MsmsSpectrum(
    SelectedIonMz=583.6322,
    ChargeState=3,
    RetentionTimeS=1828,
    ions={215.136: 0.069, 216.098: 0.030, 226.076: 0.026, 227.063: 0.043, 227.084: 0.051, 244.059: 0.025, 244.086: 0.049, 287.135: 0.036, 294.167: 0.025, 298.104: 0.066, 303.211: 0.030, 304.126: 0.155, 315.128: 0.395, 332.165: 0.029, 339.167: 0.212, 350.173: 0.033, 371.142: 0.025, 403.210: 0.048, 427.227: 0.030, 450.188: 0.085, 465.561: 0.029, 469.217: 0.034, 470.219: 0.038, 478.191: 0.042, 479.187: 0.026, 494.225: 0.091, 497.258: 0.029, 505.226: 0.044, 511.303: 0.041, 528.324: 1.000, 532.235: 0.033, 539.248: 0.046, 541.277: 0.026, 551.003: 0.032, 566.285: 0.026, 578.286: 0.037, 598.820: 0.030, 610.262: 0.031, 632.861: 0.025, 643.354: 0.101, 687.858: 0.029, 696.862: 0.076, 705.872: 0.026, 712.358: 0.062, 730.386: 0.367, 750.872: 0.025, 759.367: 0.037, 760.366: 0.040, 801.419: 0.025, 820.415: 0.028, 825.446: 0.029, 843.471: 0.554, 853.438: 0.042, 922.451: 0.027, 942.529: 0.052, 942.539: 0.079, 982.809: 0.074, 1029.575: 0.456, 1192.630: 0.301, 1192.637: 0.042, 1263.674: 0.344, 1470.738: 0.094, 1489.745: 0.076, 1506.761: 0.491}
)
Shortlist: {"EINEAYSVLSDPQKR": "99%"}
Calculated monoisotopic mass: 1747.8741 Da; Matched intensity: 65%; Backbone bonds with an ion: 11 of 14; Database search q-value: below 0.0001; From protein: Chaperone protein DnaJ (dnaJ, P22305); Taxon: Caulobacter vibrioides; Neutral mass: 1747.875 Da
Interpreted peaks:
303.211,y2
528.324,y4
643.354,y5
730.386,y6
843.471,y7
942.539,y8
1029.575,y9
1192.630,y10
1263.674,y11
696.862,y12 2+
1506.761,y13
511.303,y4-NH3
687.858,y12-H2O 2+
1489.745,y13-NH3
801.419,y14-H2O 2+
339.167,b3-H2O
539.248,b5-H2O
350.173,internal YSV
478.191,internal NEAY

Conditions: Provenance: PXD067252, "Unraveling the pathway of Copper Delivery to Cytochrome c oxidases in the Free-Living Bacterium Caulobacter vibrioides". The sample derives from Caulobacter vibrioides NA1000. Conditions of this sample: strain: NA1000; material: whole cells. The sample was digested using trypsin. Instrument for these spectra: timsTOF Pro.